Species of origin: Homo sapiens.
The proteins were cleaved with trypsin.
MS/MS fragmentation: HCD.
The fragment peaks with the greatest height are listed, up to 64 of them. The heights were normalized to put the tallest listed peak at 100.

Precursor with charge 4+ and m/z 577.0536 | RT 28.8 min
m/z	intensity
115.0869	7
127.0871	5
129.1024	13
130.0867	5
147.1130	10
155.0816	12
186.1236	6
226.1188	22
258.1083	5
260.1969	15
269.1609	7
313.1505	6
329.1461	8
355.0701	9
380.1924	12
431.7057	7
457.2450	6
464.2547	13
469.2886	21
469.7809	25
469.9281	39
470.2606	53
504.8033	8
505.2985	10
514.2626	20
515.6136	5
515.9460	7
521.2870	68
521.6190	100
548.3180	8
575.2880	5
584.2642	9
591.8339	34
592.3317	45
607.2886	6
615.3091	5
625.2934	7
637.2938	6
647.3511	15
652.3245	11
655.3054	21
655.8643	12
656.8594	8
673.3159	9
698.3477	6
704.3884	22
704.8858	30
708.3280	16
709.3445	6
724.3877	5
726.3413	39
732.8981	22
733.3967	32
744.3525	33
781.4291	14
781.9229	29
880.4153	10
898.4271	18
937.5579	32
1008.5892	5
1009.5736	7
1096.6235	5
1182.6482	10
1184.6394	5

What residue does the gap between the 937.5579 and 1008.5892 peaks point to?
Between the peaks lies a gap of 71.0313, matching alanine (A), for which the residue mass is 71.0371.

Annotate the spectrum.
y1 +K (147.1130); y2 +L (260.1969); y8 (937.5579); y9 +A (1008.5892); y9^2 (504.8033); y10^2 +S (548.3180); y11^2 +S (591.8339); y12^2 +Q (655.8643); y13^2 +P (704.3884); y13^3 (469.9281); y14^2 +G (732.8981); y15^2 +P (781.4291); y15^3 (521.2870); b7 (673.3159); b8 +A (744.3525); b10 +PG (898.4271); y1-H2O (129.1024); y1-NH3 (130.0867); y12-NH3^2 (647.3511); y14-NH3^2 (724.3877); b6-H2O (584.2642); b7-H2O (655.3054); b8-H2O (726.3413); b10-H2O (880.4153); int PG-CO (127.0871); int PG (155.0816); int GK (186.1236); int PQ (226.1188); int GEA (258.1083); int PQS (313.1505); int GEAA (329.1461); int PGPQ (380.1924); y13^3 M+1 (470.2606); y15^3 M+1 (521.6190); y11^2 M+1 (592.3317); y13^2 M+1 (704.8858); y14^2 M+1 (733.3967)

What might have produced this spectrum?
ETGKGEAAPGPQSSAPAQRPQLK
P(correct): 99%
Other possibilities: nothing close

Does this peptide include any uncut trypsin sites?
The count is 1, after K4.

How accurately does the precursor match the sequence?
Compared with the calculated m/z (577.0528), the error amounts to +1.3 ppm.

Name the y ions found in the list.
y1, y2, y8, y9, y10, y11, y12, y13, y14 and y15.

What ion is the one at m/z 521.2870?
The m/z 521.2870 peak is y15^3, meaning the last 15 residues (PGPQSSAPAQRPQLK), charge 3+.